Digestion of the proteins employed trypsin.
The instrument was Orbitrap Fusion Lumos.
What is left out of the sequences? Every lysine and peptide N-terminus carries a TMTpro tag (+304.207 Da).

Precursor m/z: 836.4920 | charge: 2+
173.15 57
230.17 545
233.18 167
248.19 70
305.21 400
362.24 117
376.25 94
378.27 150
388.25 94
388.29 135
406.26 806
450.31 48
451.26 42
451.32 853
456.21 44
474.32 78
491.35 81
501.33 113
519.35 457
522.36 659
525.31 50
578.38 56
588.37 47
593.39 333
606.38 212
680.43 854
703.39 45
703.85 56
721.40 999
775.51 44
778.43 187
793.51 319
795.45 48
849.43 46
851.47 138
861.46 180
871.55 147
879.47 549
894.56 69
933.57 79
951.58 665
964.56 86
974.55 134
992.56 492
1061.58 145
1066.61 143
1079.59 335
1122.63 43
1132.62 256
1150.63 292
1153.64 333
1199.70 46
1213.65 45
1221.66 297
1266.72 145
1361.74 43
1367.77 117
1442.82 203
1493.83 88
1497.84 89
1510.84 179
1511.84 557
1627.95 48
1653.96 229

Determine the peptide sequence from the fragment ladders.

Converting the precursor at m/z 836.4920 (2+) to neutral mass gives 1670.969 Da.

In the y series, reading runs from the C-terminus and begins at water plus a proton (19.018):
y1 451.32: +432.30 = K(+304.21)
y2 522.36: +71.04 = A
y3 593.39: +71.03 = A
y4 680.43: +87.04 = S
y5 793.51: +113.08 = L/I
y6 894.56: +101.05 = T
y7 951.58: +57.02 = G
y8 1066.61: +115.03 = D
y9 1153.64: +87.03 = S
y10 1266.72: +113.08 = L/I
Spacing between the final y ion and MH+: 405.26 = T with the terminal +304.21

Reading the b ions from the N-terminus, with a proton (1.007) as the start:
b1 406.26: +405.25 = T with the terminal +304.21
b2 519.35: +113.09 = L/I
b3 606.38: +87.03 = S
b4 721.40: +115.02 = D
b5 778.43: +57.03 = G
b6 879.47: +101.04 = T
b7 992.56: +113.09 = L/I
b8 1079.59: +87.03 = S
b9 1150.63: +71.04 = A
b10 1221.66: +71.03 = A
Final b -> MH+ less water: 432.31 = K(+304.21)

The peptide comes out as TISDGTISAAK, calculated mass 1670.970 Da. These steps cannot tell L from I.

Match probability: 99%
Ions assigned: 305.21 -> tag ion, 378.27 -> a1, 388.25 -> y5-H2O²⁺, 406.26 -> b1, 451.32 -> y1, 491.35 -> a2, 501.33 -> b2-H2O, 519.35 -> b2, 522.36 -> y2, 578.38 -> a3, 588.37 -> b3-H2O, 593.39 -> y3, 606.38 -> b3, 680.43 -> y4, 703.39 -> b4-H2O, 721.40 -> b4, 778.43 -> b5, 793.51 -> y5, 851.47 -> a6, 861.46 -> b6-H2O, 879.47 -> b6, 894.56 -> y6, 933.57 -> y7-H2O, 951.58 -> y7, 964.56 -> a7, 974.55 -> b7-H2O, 992.56 -> b7, 1061.58 -> b8-H2O, 1066.61 -> y8, 1079.59 -> b8, 1122.63 -> a9, 1132.62 -> b9-H2O, 1150.63 -> b9, 1153.64 -> y9, 1221.66 -> b10, 1266.72 -> y10